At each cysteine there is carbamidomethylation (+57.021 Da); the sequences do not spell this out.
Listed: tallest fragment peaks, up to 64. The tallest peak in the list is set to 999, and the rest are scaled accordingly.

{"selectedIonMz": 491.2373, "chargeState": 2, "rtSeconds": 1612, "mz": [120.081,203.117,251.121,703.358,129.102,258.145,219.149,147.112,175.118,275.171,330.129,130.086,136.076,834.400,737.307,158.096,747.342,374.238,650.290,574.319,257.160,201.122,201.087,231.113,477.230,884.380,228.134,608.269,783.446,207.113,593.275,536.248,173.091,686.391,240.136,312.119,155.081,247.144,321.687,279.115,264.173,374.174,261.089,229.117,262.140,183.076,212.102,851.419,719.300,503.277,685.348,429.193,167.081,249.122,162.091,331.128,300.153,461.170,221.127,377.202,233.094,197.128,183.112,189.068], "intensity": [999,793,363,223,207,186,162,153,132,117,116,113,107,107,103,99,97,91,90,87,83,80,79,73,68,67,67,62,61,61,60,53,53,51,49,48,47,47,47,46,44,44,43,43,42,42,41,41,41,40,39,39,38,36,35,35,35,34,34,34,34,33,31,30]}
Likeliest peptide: FMEAEVQK
Est. probability: 0.99
Chemical formula: C43H68N10O14S; Precursor mass error: -3.7 ppm; Intensity explained: 48%; Bond coverage: 7 of 7; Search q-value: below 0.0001; Neutral mass: 980.460 Da
Assigned peaks: 120.081 immonium F; 129.102 y1-H2O; 130.086 y1-NH3; 147.112 y1; 251.121 a2; 257.160 y2-H2O; 258.145 y2-NH3; 275.171 y2; 279.115 b2; 300.153 internal-AEV; 312.119 internal-EAE-H2O; 330.129 internal-EAE; 374.238 y3; 429.193 internal-EAEV; 461.170 internal-MEAE; 503.277 y4; 574.319 y5; 685.348 y6-H2O; 703.358 y6; 834.400 y7
Probably co-isolated: VFEMSQDK [z=2] - 247.144 b2; 262.140 y2; 477.230 y4; 608.269 y5; 737.307 y6; 884.380 y7

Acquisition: Organism(s): Mus musculus. The sample was digested using trypsin. Fragmentation by HCD; spectra measured on Q Exactive HF.